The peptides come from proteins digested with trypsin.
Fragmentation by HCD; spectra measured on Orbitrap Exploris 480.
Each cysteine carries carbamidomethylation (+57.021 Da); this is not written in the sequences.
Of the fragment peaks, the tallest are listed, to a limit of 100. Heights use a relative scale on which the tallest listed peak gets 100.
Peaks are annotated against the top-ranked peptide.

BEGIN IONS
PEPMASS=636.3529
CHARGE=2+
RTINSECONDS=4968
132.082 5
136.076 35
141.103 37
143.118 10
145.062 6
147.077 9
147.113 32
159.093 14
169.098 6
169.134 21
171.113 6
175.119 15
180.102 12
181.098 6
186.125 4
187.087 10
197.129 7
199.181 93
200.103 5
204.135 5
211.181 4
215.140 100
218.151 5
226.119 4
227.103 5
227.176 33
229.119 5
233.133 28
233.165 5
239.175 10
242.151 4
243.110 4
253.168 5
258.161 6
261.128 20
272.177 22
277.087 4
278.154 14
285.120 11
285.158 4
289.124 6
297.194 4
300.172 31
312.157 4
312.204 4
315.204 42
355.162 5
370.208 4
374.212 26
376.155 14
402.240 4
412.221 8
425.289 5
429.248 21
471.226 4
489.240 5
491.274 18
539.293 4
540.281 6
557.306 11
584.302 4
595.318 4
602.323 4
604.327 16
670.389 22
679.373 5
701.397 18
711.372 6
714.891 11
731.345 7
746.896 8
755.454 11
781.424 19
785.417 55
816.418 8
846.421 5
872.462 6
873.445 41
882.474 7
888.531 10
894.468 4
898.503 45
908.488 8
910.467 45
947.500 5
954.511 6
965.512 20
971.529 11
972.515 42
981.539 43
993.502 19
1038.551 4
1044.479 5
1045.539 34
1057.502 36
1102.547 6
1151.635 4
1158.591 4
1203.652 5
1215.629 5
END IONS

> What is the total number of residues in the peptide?
11 residues in total.

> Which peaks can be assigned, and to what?
y1 147.113 | y2 218.151 | y3 315.204 | y4 429.248 | y5 557.306 | y6 670.389 | y7 785.417 | y8 898.503 | y9 1045.539 | b2 227.176 | b3 374.212 | b5 602.323 | y3-H2O 297.194 | y4-NH3 412.221 | y5-NH3 540.281 | y9-CH4SO 981.539 | a2 199.181 | int. M[+15.9949]ID 376.155 | int. IM[+15.9949]ID 489.240

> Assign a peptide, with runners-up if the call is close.
#1 LIM[+15.9949]IDLQNPAK: 99%

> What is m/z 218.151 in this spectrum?
The annotation at m/z 218.151 is y2, which stands for the last 2 residues (AK), charge 1+.

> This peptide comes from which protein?
Prolyl endopeptidase (A0A8R2LWT0), residues 369 to 379; the same sequence is also encoded elsewhere (other genes: 2).